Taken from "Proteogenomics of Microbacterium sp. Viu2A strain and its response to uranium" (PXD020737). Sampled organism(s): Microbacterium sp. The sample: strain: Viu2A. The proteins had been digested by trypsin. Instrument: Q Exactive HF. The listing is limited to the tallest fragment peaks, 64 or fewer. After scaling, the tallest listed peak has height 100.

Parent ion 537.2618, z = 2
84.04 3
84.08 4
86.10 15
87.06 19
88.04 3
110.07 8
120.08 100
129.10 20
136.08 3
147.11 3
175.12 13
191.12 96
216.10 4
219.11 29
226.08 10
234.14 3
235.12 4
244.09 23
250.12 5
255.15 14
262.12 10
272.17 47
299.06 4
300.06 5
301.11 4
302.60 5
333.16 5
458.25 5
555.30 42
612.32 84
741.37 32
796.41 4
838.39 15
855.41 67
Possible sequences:
#1 AFNEGPWPR (firm, 99%)
Chemical formula: C50H68N14O13; Calculated monoisotopic mass: 1072.5090 Da; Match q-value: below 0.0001
Assignments:
84.04 3 imm. E-H2O
84.08 4 ?
86.10 15 ?
87.06 19 imm. N
88.04 3 ?
110.07 8 ?
120.08 100 imm. F
129.10 20 ?
136.08 3 ?
147.11 3 ?
175.12 13 y1
191.12 96 a2
216.10 4 internal NE-CO
219.11 29 b2
226.08 10 internal NE-H2O
234.14 3 ?
235.12 4 ?
244.09 23 internal NE
250.12 5 ?
255.15 14 y2-NH3
262.12 10 internal FN
272.17 47 y2
299.06 4 ?
300.06 5 ?
301.11 4 internal NEG
302.60 5 ?
333.16 5 b3
458.25 5 y3
555.30 42 y4
612.32 84 y5
741.37 32 y6
796.41 4 ?
838.39 15 y7-NH3
855.41 67 y7